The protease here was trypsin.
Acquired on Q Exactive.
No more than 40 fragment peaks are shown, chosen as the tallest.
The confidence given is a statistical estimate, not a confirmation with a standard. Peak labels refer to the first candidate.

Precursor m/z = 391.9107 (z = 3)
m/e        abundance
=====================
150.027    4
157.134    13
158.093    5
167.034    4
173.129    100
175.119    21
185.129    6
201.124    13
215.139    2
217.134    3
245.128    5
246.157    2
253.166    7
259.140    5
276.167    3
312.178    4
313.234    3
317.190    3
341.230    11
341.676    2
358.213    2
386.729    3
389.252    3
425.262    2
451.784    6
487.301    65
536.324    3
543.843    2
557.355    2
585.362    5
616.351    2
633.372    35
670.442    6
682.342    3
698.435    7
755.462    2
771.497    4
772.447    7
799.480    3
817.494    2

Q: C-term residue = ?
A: Arginine, written R.

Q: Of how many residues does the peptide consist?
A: Residue count: 10.

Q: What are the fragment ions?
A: y1 +R (175.119) | y2 +T (276.167) | y3 +I (389.252) | y4 +F (536.324) | y5 +P (633.372) | y5++ (317.190) | y7++ +IR (451.784) | y8++ +A (487.301) | y9++ +I (543.843) | b2 +SI (201.124) | y1-NH3 (158.093) | y2-NH3 (259.140) | y5-NH3 (616.351) | y6-NH3 (772.447) | y6-NH3++ (386.729) | a2 (173.129) | internal IA-CO (157.134) | internal IA (185.129) | internal IT (215.139) | internal PF-CO (217.134) | internal PF (245.128) | internal AIR (341.230) | internal PFI (358.213)

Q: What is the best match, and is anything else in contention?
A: SIAIRPFITR
Confidence: 0.99